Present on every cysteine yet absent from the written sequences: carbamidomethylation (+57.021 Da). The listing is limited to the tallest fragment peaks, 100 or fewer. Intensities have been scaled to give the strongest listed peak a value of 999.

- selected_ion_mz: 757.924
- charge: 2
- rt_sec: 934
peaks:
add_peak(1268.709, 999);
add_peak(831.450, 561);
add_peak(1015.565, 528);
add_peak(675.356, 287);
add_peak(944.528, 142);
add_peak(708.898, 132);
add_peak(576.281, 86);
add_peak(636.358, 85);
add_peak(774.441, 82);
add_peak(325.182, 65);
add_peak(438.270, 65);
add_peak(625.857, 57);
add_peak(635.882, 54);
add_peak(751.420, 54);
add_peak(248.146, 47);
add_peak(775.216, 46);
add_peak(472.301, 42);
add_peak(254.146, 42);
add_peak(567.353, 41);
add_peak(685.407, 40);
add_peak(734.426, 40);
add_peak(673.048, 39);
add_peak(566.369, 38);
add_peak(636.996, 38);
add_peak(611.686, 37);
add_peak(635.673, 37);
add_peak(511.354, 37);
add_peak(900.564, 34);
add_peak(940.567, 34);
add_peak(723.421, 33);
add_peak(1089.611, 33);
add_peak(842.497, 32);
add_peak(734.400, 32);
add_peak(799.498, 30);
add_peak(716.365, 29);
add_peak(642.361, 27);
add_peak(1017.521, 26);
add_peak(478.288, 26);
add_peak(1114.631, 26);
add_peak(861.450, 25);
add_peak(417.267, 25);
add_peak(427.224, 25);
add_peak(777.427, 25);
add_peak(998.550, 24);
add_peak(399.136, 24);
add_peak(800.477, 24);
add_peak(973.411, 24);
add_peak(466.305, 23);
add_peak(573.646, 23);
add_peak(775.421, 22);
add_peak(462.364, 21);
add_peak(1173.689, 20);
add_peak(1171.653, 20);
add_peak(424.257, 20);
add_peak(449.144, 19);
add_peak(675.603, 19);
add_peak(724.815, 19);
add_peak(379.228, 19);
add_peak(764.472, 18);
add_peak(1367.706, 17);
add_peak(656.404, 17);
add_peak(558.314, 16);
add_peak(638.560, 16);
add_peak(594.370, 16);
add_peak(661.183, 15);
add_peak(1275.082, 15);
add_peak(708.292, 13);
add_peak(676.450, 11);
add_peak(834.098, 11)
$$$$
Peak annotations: PGV internal at 254.15, PGVA internal at 325.18, PGVAL internal at 438.27, y6 at 675.36, b8-H2O at 723.42, y8 at 831.45, y9 at 944.53, y10 at 1015.57, y11 at 1114.63, y12 at 1171.65, y13 at 1268.71
Proposed peptides:
- VFPGVALGVVACGLR (high)
Matched intensity: 59%; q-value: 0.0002; Source protein: NADP-dependent malic enzyme (Me1, P06801); Protein positions: 457-471; Organism: Mus musculus; Measured neutral mass: 1513.833 Da

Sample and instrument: The sample comes from Mus musculus. The study asks how loss of LRRC23, a protein needed to stabilise the sperm axoneme, changes the sperm proteome. Whole sperm from Lrrc23 wild-type and knockout mice were compared by label-free proteomics, one run per genotype. Conditions of this sample: material: sperm; genotype: wild type; extract: urea lysate, trypsin digest. Proteolytic enzyme: trypsin. Instrument | timsTOF Pro.